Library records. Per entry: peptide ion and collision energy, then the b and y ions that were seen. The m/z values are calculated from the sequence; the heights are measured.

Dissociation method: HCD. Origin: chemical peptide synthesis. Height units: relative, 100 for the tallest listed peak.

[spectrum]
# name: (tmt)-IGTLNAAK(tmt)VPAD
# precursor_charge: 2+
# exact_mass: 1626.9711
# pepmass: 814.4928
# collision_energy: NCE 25
mz	Height	Ion
302.135	8	y3
343.254	10	b1
400.276	2	b2
401.203	2	y4
501.323	4	b3
614.407	24	b4
663.929	100	b9^2
712.456	2	b10^2
728.450	3	b5
747.974	15	b11^2
758.461	3	y5
799.488	5	b6
829.498	5	y6
870.525	3	b7
900.535	3	y7
1014.578	3	y8
1227.782	2	b8
1285.731	5	y11
1326.851	3	b9

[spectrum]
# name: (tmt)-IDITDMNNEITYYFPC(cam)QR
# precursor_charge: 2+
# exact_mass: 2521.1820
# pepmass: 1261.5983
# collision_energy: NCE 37
mz	Height	Ion
175.119	13	y1
303.178	5	y2
343.254	22	b1
458.281	100	b2
560.261	39	y4
571.365	15	b3
672.413	11	b4
707.329	7	y5
787.440	47	b5
870.393	8	y6
918.480	5	b6
1032.523	7	b7
1134.504	6	y8
1146.566	6	b8
1247.588	6	y9
1275.609	6	b9

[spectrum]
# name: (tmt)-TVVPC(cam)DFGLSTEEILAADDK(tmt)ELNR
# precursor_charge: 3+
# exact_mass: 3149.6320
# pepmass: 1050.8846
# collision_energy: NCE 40
mz	Height	Ion
175.119	10	y1
289.162	3	y2
331.218	44	b1
402.246	7	y3
430.286	79	b2
444.777	15	y5^2
502.290	11	y6^2
529.355	100	b3
531.289	5	y4
559.804	1	y7^2
595.322	2	y8^2
630.841	2	y9^2
687.383	3	y10^2
743.925	3	y11^2
786.438	5	b5
808.446	1	y12^2
872.968	1	y13^2
888.546	29	y5
901.465	35	b6
967.007	2	y15^2
1003.573	22	y6
1048.533	7	b7
1052.060	1	y17^2
1105.555	24	b8
1118.600	5	y7
1125.594	3	y18^2
1189.637	11	y8
1218.639	8	b9
1260.675	20	y9
1305.671	2	b10
1311.650	3	y21^2
1373.759	18	y10
1486.843	6	y11
1615.885	4	y12
1664.804	2	b13
1744.928	3	y13
1777.888	1	b14
1845.976	2	y14
1933.008	4	y15

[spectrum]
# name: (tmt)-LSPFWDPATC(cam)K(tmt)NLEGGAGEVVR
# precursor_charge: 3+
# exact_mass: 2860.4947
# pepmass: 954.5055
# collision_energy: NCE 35
mz	Height	Ion
175.119	14	y1
274.187	2	y2
343.254	26	b1
373.256	5	y3
430.286	28	b2
559.320	2	y5
630.357	1	y6
674.407	8	b4
687.378	3	y7
744.400	14	y8
809.433	3	y13^2
859.956	5	y14^2
873.442	5	y9
881.474	3	b11^2
895.475	3	y15^2
938.495	4	b12^2
944.001	100	y16^2
975.514	55	b6
986.527	6	y10
1001.515	5	y17^2
1059.558	5	b14^2
1072.567	2	b7
1094.555	5	y18^2
1100.569	7	y11
1116.580	2	b16^2
1143.604	5	b8
1216.615	15	y20^2
1245.130	5	b19^2
1260.131	8	y21^2
1344.199	6	b21^2
1886.996	2	y16

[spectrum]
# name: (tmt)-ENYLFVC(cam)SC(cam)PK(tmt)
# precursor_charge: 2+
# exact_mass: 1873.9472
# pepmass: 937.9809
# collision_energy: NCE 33
mz	Height	Ion
359.213	28	b1
376.276	11	y1
473.256	30	b2
473.328	100	y2
633.359	16	y3
636.319	50	b3
720.391	21	y4
749.403	57	b4
880.422	50	y5
896.472	54	b5
979.490	34	y6
995.540	34	b6
1126.559	30	y7
1155.571	11	b7
1239.643	11	y8
1242.603	4	b8
1402.633	13	b9
1516.749	3	y10

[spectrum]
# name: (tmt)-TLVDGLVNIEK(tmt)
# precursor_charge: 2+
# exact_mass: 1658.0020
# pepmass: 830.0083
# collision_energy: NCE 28
mz	Height	Ion
331.218	19	b1
376.276	34	y1
444.302	25	b2
505.318	19	y2
543.370	23	b3
618.402	10	y3
658.397	100	b4
715.419	10	b5
732.445	28	y4
828.503	27	b6
831.514	26	y5
927.571	23	b7
1001.619	72	y7
1041.614	8	b8
1116.646	28	y8
1154.698	7	b9
1215.715	17	y9
1283.741	13	b10
1328.799	9	y10

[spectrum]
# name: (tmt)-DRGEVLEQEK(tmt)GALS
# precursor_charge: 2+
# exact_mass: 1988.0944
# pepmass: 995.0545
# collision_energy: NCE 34
mz	Height	Ion
345.197	63	b1
501.298	26	b2
687.362	25	b4
704.450	40	y5
786.431	10	b5
821.962	45	b10^2
822.960	85	y13^2
833.493	16	y6
850.473	61	b11^2
885.991	100	b12^2
899.515	12	b6
942.533	63	b13^2
961.552	25	y7
1028.557	31	b7
1090.594	11	y8
1203.678	11	y9
1285.659	21	b9
1302.747	16	y10
1488.811	14	y12